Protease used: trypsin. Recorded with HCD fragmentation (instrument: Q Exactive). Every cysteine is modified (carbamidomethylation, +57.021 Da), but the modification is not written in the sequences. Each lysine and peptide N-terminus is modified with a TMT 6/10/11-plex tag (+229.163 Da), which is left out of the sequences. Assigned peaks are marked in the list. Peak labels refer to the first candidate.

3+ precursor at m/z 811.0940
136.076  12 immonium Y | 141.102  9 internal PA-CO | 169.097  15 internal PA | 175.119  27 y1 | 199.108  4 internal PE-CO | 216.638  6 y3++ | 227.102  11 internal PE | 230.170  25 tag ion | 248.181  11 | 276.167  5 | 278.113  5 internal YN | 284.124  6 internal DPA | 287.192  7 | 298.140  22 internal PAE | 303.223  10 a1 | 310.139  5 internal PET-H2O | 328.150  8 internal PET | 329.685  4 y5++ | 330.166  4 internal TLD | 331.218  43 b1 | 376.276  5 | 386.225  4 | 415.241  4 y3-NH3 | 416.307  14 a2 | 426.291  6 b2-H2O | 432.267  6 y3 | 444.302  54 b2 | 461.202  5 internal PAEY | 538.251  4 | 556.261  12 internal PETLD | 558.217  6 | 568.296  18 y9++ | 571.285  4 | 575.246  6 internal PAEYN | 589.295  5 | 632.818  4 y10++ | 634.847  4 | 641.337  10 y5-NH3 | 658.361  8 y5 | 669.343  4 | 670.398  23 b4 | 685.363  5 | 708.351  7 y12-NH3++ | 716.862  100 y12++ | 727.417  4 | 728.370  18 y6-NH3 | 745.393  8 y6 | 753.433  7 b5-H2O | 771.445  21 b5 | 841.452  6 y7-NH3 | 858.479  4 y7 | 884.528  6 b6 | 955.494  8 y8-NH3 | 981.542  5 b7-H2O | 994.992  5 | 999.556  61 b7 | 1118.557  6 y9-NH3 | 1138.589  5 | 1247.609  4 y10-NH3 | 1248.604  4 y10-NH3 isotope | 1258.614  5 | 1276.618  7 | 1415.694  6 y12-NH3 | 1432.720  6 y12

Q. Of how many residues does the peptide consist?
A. A total of 19 residues.

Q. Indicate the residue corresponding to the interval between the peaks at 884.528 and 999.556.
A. Subtraction gives 115.028, which matches the residue mass of aspartate (D) (115.027).

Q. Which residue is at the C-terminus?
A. R, that is, arginine.

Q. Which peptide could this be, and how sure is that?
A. TLPETLDPAEYNISPETRR
Match confidence: secure, 98%
Other possibilities: -

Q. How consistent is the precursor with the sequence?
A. Calculation gives m/z 811.0937, hence an error of +0.3 ppm.

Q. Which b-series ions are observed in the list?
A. b1, b2, b4, b5, b6 and b7.

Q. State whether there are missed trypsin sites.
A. 1 found, after R18.